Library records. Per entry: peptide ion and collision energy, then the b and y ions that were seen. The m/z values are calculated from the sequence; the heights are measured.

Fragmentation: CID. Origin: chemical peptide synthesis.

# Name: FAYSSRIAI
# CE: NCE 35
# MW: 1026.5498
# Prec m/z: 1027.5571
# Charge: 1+
316.223 / 1 [y_3]
382.176 / 6 [b_3]
469.208 / 4 [b_4]
472.324 / 6 [y_4]
556.240 / 4 [b_5]
559.356 / 8 [y_5]
646.388 / 7 [y_6]
712.341 / 100 [b_6]
809.452 / 10 [y_7]
825.425 / 20 [b_7]
880.489 / 4 [y_8]
896.462 / 44 [b_8]

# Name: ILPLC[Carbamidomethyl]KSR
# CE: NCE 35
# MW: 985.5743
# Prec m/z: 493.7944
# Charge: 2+
175.119 / 2 [y_1]
227.175 / 5 [b_2]
262.151 / 1 [y_2]
275.642 / 1 [y_4 2+]
324.228 / 1 [b_3]
332.184 / 1 [y_5 2+]
363.223 / 1 [b_6 2+]
380.710 / 100 [y_6 2+]
390.246 / 1 [y_3]
437.252 / 8 [y_7 2+]
437.312 / 8 [b_4]
550.277 / 4 [y_4]
597.343 / 1 [b_5]
663.361 / 1 [y_5]
725.438 / 1 [b_6]
760.413 / 24 [y_6]
812.470 / 1 [b_7]
873.497 / 1 [y_7]

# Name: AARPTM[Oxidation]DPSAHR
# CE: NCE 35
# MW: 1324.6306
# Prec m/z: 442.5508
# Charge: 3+
143.081 / 1 [b_2]
175.119 / 5 [y_1]
235.627 / 1 [y_4 2+]
249.145 / 1 [b_5 2+]
284.154 / 100 [y_5 2+]
299.183 / 7 [b_3]
312.178 / 4 [y_2]
322.663 / 7 [b_6 2+]
341.667 / 5 [y_6 2+]
380.176 / 27 [b_7 2+]
383.215 / 14 [y_3]
396.235 / 1 [b_4]
415.185 / 11 [y_7 2+]
428.703 / 5 [b_8 2+]
465.709 / 1 [y_8 2+]
470.247 / 24 [y_4]
472.219 / 5 [b_9 2+]
497.283 / 7 [b_5]
507.737 / 1 [b_10 2+]
567.300 / 33 [y_5]
576.267 / 3 [b_11 2+]
592.285 / 5 [y_10 2+]
627.804 / 3 [y_11 2+]
644.318 / 7 [b_6]
682.327 / 10 [y_6]
759.345 / 49 [b_7]
943.430 / 1 [b_9]
1014.467 / 1 [b_10]

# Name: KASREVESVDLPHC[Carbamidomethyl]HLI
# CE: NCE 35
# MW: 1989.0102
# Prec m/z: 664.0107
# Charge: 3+
200.139 / 1 [b_2]
222.140 / 1 [b_4 2+]
245.186 / 8 [y_2]
286.661 / 1 [b_5 2+]
287.171 / 1 [b_3]
336.195 / 1 [b_6 2+]
340.171 / 9 [y_5 2+]
382.245 / 4 [y_3]
388.697 / 22 [y_6 2+]
400.717 / 5 [b_7 2+]
443.272 / 6 [b_4]
444.233 / 8 [b_8 2+]
445.239 / 18 [y_7 2+]
493.767 / 23 [b_9 2+]
502.753 / 11 [y_8 2+]
542.276 / 25 [y_4]
551.280 / 50 [b_10 2+]
552.287 / 18 [y_9 2+]
572.315 / 12 [b_5]
595.803 / 12 [y_10 2+]
607.822 / 44 [b_11 2+]
671.383 / 3 [b_6]
679.334 / 11 [y_5]
724.878 / 10 [b_13 2+]
774.380 / 7 [y_13 2+]
776.387 / 52 [y_6]
800.426 / 14 [b_7]
804.894 / 12 [b_14 2+]
852.430 / 8 [y_14 2+]
873.423 / 100 [b_15 2+]
887.458 / 7 [b_8]
889.471 / 16 [y_7]
895.946 / 10 [y_15 2+]
929.965 / 11 [b_16 2+]
931.465 / 29 [y_16 2+]
986.527 / 6 [b_9]
1004.498 / 15 [y_8]
1101.553 / 15 [b_10]
1103.567 / 3 [y_9]
1190.599 / 2 [y_10]
1214.638 / 9 [b_11]
1319.641 / 1 [y_11]

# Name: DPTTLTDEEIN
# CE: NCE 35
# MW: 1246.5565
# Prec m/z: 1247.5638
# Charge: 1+
415.182 / 1 [b_4]
504.230 / 1 [y_4]
528.266 / 3 [b_5]
619.257 / 1 [y_5]
629.314 / 9 [b_6]
720.305 / 3 [y_6]
744.341 / 6 [b_7]
833.389 / 2 [y_7]
873.384 / 16 [b_8]
934.436 / 2 [y_8]
1002.426 / 51 [b_9]
1035.484 / 1 [y_9]
1115.510 / 100 [b_10]
1132.537 / 1 [y_10]

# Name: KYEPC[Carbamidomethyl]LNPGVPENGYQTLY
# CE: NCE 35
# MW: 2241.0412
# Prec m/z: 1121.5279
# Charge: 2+
396.213 / 1 [y_3]
421.208 / 1 [b_3]
524.271 / 1 [y_4]
579.784 / 1 [b_10 2+]
628.311 / 1 [b_11 2+]
678.292 / 1 [b_5]
687.335 / 1 [y_5]
744.356 / 1 [y_6]
778.364 / 1 [b_14 2+]
791.376 / 5 [b_6]
858.399 / 1 [y_7]
905.419 / 19 [b_7]
923.925 / 3 [b_16 2+]
974.449 / 7 [b_17 2+]
987.442 / 1 [y_8]
1002.471 / 1 [b_8]
1030.991 / 19 [b_18 2+]
1059.493 / 2 [b_9]
1084.495 / 95 [y_9]
1158.561 / 100 [b_10]
1183.563 / 2 [y_10]
1240.584 / 1 [y_11]
1255.614 / 1 [b_11]
1337.637 / 22 [y_12]
1384.657 / 1 [b_12]
1451.680 / 5 [y_13]
1498.699 / 2 [b_13]
1555.721 / 1 [b_14]
1564.764 / 1 [y_14]
1718.784 / 1 [b_15]
1821.848 / 3 [y_16]
1846.843 / 1 [b_16]
1950.890 / 1 [y_17]

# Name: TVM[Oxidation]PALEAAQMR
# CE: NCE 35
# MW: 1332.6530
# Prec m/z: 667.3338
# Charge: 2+
201.123 / 1 [b_2]
306.159 / 3 [y_2]
348.159 / 9 [b_3]
353.171 / 1 [y_6 2+]
409.713 / 1 [y_7 2+]
434.218 / 4 [y_3]
445.212 / 3 [b_4]
445.232 / 3 [y_8 2+]
493.758 / 2 [y_9 2+]
505.255 / 6 [y_4]
516.249 / 2 [b_5]
567.276 / 100 [y_10 2+]
576.292 / 9 [y_5]
616.810 / 1 [y_11 2+]
629.333 / 10 [b_6]
705.335 / 13 [y_6]
758.375 / 5 [b_7]
818.419 / 6 [y_7]
829.412 / 3 [b_8]
889.456 / 5 [y_8]
900.450 / 3 [b_9]
986.509 / 66 [y_9]
1028.508 / 2 [b_10]
1133.544 / 8 [y_10]
1159.549 / 3 [b_11]
1232.613 / 1 [y_11]

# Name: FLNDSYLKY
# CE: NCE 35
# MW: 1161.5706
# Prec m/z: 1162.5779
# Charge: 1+
375.203 / 8 [b_3]
423.260 / 11 [y_3]
490.230 / 46 [b_4]
577.262 / 15 [b_5]
586.324 / 26 [y_4]
673.356 / 71 [y_5]
740.325 / 73 [b_6]
788.383 / 21 [y_6]
853.409 / 100 [b_7]
902.425 / 36 [y_7]
981.504 / 46 [b_8]
1015.509 / 5 [y_8]

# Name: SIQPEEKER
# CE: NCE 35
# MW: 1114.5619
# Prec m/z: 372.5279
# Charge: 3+
175.119 / 3 [y_1]
201.123 / 28 [b_2]
216.632 / 1 [y_3 2+]
281.153 / 5 [y_4 2+]
304.162 / 1 [y_2]
329.182 / 7 [b_3]
345.674 / 1 [y_5 2+]
394.201 / 30 [y_6 2+]
406.711 / 1 [b_7 2+]
426.235 / 1 [b_4]
432.257 / 1 [y_3]
458.230 / 100 [y_7 2+]
471.232 / 1 [b_8 2+]
514.772 / 2 [y_8 2+]
555.277 / 1 [b_5]
561.299 / 1 [y_4]
690.342 / 1 [y_5]
787.394 / 1 [y_6]
812.415 / 1 [b_7]

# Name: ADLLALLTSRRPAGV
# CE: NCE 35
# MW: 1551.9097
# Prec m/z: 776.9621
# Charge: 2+
246.145 / 1 [y_3]
300.155 / 2 [b_3]
343.198 / 1 [y_4]
413.239 / 1 [b_4]
422.243 / 1 [y_8 2+]
478.785 / 1 [y_9 2+]
484.277 / 3 [b_5]
499.299 / 3 [y_5]
535.327 / 1 [y_10 2+]
570.846 / 1 [y_11 2+]
597.361 / 3 [b_6]
605.867 / 8 [b_11 2+]
627.388 / 2 [y_12 2+]
654.393 / 1 [b_12 2+]
655.400 / 1 [y_6]
683.930 / 100 [y_13 2+]
689.912 / 3 [b_13 2+]
710.445 / 3 [b_7]
718.423 / 7 [b_14 2+]
741.444 / 2 [y_14 2+]
742.432 / 1 [y_7]
811.492 / 1 [b_8]
843.480 / 1 [y_8]
898.524 / 1 [b_9]
956.564 / 1 [y_9]
1054.625 / 2 [b_10]
1069.648 / 1 [y_10]
1140.685 / 1 [y_11]
1210.727 / 1 [b_11]
1253.769 / 1 [y_12]
1307.779 / 1 [b_12]
1366.853 / 1 [y_13]
1378.817 / 1 [b_13]
1435.838 / 1 [b_14]

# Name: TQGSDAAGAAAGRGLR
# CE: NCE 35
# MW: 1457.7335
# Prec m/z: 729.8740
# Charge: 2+
230.114 / 2 [b_2]
287.135 / 1 [b_3]
288.203 / 1 [y_2]
345.224 / 4 [y_3]
374.167 / 1 [b_4]
386.233 / 2 [y_8 2+]
414.744 / 2 [y_9 2+]
450.262 / 3 [y_10 2+]
485.781 / 100 [y_11 2+]
489.194 / 3 [b_5]
501.326 / 1 [y_4]
543.294 / 4 [y_12 2+]
558.347 / 3 [y_5]
560.231 / 1 [b_6]
586.810 / 2 [y_13 2+]
615.321 / 13 [y_14 2+]
629.384 / 12 [y_6]
631.268 / 4 [b_7]
679.350 / 6 [y_15 2+]
700.421 / 6 [y_7]
759.327 / 1 [b_9]
771.458 / 1 [y_8]
828.480 / 2 [y_9]
830.364 / 2 [b_10]
899.517 / 2 [y_10]
901.401 / 5 [b_11]
958.422 / 1 [b_12]
970.554 / 5 [y_11]
1085.581 / 1 [y_12]
1114.524 / 3 [b_13]
1171.545 / 1 [b_14]
1172.613 / 1 [y_13]
1229.635 / 1 [y_14]
1284.629 / 6 [b_15]

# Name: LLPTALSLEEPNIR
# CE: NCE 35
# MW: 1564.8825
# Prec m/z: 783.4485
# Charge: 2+
227.175 / 1 [b_2]
288.203 / 1 [y_2]
324.228 / 1 [b_3]
402.246 / 1 [y_3]
425.276 / 1 [b_4]
479.254 / 1 [y_8 2+]
496.313 / 4 [b_5]
499.299 / 29 [y_4]
535.796 / 1 [y_9 2+]
609.397 / 8 [b_6]
621.838 / 1 [y_11 2+]
628.341 / 15 [y_5]
670.364 / 100 [y_12 2+]
696.429 / 5 [b_7]
726.906 / 1 [y_13 2+]
757.384 / 21 [y_6]
809.513 / 6 [b_8]
870.468 / 9 [y_7]
938.556 / 9 [b_9]
957.500 / 18 [y_8]
1067.598 / 19 [b_10]
1070.584 / 9 [y_9]
1141.621 / 2 [y_10]
1164.651 / 1 [b_11]
1242.669 / 1 [y_11]
1278.694 / 1 [b_12]
1339.722 / 4 [y_12]
1391.778 / 2 [b_13]

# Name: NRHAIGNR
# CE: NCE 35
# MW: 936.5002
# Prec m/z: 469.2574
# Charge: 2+
175.119 / 31 [y_1]
230.137 / 3 [y_4 2+]
240.127 / 3 [b_4 2+]
271.151 / 37 [b_2]
289.162 / 4 [y_2]
325.180 / 11 [b_6 2+]
334.185 / 22 [y_6 2+]
346.183 / 24 [y_3]
382.202 / 19 [b_7 2+]
408.210 / 17 [b_3]
412.236 / 23 [y_7 2+]
459.267 / 35 [y_4]
479.247 / 13 [b_4]
530.305 / 40 [y_5]
592.331 / 30 [b_5]
649.353 / 11 [b_6]
667.363 / 100 [y_6]
763.396 / 42 [b_7]
823.465 / 2 [y_7]